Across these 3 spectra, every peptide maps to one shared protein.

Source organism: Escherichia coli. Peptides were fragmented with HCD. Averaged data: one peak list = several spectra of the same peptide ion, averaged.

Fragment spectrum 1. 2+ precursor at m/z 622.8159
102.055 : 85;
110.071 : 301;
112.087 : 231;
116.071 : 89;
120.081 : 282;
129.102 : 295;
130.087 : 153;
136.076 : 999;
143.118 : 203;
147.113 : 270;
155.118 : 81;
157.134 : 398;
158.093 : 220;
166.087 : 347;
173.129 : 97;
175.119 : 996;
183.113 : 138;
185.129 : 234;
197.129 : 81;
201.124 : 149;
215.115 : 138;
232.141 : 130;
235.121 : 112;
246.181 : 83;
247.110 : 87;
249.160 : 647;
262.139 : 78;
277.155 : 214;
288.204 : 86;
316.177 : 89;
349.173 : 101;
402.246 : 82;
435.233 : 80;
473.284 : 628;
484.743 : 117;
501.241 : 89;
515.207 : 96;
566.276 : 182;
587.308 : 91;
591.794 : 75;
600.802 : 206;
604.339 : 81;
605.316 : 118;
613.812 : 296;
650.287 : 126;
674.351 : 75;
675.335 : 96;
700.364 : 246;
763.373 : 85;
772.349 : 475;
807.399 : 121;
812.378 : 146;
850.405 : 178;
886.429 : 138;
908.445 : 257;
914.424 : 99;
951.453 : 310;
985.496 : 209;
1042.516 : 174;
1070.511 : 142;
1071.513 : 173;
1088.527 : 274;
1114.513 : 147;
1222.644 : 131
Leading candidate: LYTSLGDAAVGR + a sodium ion in place of a proton (+21.982 Da) (site open)
Confidence in the match: 0.99
Marked peaks: imm(R-NH3) (112.09); imm(Y) (136.08); y1-NH3 (158.09); int(SL-CO) (173.13); y1 (175.12); int(SL-H2O) (183.11); int(SL) (201.12); y2-NH3 (215.12); y2 (232.14); a2 (249.16); b2 (277.16); y4 (402.25); y5 (473.28); y10^2 (484.74); y11^2 (566.28); precursor-H2O^2 (613.81); y7-NH3 (650.29); y8-NH3 (763.37); b7 (772.35); y9-NH3 (850.41); a9 (886.43); b9 (914.42); y10-NH3 (951.45); a11 (1042.52); b11 (1070.51); b11 isotope (1071.51); y11-NH3 (1114.51)

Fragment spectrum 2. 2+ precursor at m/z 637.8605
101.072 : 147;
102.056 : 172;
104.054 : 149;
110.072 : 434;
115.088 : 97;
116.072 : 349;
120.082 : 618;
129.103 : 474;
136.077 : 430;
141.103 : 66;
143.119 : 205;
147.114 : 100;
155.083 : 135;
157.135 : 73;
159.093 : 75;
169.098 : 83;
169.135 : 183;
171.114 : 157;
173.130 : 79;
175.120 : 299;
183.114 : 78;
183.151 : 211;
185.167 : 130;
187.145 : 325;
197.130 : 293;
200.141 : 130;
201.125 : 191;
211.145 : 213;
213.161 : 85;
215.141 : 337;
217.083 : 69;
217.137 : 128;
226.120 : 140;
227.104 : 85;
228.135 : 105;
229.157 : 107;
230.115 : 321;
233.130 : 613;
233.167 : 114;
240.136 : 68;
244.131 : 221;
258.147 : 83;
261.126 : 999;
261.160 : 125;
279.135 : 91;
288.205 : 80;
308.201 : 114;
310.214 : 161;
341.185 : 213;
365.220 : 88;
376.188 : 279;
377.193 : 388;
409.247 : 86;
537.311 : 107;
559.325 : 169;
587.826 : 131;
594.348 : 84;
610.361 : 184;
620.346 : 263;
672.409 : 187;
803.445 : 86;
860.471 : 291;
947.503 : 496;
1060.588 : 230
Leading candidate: LTLSGMLAEAIR
Confidence in the match: 0.99
Marked peaks: imm(E) (102.06); imm(M) (104.05); y1 (175.12); a2 (187.15); b2-H2O (197.13); b2 (215.14); int(LSG-H2O) (240.14); int(LSG) (258.15); y2 (288.21); b3-H2O (310.21); y5 (559.33); y6 (672.41); y7 (803.45); y8 (860.47); y9 (947.50); y10 (1060.59)

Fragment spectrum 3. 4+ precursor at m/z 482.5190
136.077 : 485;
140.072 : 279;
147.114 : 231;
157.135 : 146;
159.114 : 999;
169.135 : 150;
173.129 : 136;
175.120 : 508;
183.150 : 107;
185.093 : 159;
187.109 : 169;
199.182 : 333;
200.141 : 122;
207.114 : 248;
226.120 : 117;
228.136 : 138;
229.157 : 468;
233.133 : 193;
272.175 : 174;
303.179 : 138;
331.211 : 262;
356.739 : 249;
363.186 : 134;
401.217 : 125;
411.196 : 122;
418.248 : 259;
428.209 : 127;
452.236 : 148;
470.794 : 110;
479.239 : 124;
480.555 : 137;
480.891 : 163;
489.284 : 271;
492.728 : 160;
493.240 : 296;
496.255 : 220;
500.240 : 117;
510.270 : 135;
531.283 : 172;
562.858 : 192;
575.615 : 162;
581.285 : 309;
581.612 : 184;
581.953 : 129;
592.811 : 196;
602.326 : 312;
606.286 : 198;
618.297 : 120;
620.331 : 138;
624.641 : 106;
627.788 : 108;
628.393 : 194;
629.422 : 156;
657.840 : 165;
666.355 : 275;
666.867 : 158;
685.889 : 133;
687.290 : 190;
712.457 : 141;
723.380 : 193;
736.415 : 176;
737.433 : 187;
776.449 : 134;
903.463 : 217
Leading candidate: LLNDTDMAIIDKRRPR
Confidence in the match: 0.99
Marked peaks: y1 (175.12); a2 (199.18); y2 (272.18); y5^2 (356.74); y7^2 (470.79); y9^2 (562.86); y10^2 (628.39); y11^2 (685.89); y5 (712.46); y12^2 (736.42)

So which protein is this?
Ribose-phosphate pyrophosphokinase (prs, P0A717).

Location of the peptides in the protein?
LYTSLGDAAVGR (23-34), LLNDTDMAIIDKRRPR (183-198), LTLSGMLAEAIR (290-301).

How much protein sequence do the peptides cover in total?
Sequence coverage is 13% (40 of 315 residues).